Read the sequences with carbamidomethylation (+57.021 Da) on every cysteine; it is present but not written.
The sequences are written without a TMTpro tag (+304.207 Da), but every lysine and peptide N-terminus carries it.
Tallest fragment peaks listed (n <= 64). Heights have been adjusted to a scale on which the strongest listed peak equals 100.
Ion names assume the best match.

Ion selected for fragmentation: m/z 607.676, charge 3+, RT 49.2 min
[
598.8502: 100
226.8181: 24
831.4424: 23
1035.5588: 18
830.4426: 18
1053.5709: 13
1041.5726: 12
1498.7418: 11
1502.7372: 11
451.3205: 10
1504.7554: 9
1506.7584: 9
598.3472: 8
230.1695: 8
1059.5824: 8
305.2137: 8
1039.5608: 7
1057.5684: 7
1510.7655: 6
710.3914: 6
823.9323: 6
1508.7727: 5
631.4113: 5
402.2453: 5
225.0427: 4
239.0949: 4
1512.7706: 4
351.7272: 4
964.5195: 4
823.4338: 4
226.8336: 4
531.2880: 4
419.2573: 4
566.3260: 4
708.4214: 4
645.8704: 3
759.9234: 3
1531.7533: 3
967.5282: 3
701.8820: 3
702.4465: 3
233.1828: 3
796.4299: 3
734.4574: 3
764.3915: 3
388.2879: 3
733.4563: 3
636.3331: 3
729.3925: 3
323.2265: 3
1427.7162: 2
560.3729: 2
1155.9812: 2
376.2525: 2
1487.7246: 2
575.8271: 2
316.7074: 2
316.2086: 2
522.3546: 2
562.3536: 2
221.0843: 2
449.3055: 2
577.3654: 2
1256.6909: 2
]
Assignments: [(305.2137, "intact tag"), (402.2453, "y3"), (419.2573, "b1"), (531.2880, "y4"), (566.3260, "b2"), (645.8704, "b5 2+"), (701.8820, "y8 2+"), (710.3914, "b6 2+"), (729.3925, "b3"), (759.9234, "b7 2+")]
Match: NFYKEEVQR
Confidence: very likely
Elemental formula: C70[13C]14H131N17[15N]4O23 | Calculated mass: 1820.0078 Da | Matched intensity: 9% | Bond coverage: 6 of 8 | From protein: Large Ala/Glu-rich protein (Bd1169, Q6MNR9) | Residues: 780-788 | Species: Bdellovibrio bacteriovorus | Residues the ladder does not order: K4-E5, Q8-R9
Likely interfering peptide: AAIAAAQANPNAK, charge 3, m/z 607.03; its peaks: y1 451.3205, y2 522.3546, b3 560.3729, b4 631.4113, b5 702.4465, y4 733.4563

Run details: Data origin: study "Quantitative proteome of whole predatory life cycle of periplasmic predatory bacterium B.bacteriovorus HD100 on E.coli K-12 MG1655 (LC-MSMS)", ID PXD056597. Source species: Bdellovibrio bacteriovorus HD100. Conditions of this sample: strain: HD100 and K-12 MG1655; material: cell pellet; genotype: wild type; medium: Ca/HEPES buffer. The enzyme used for digestion was trypsin. Recorded on Orbitrap Fusion Lumos.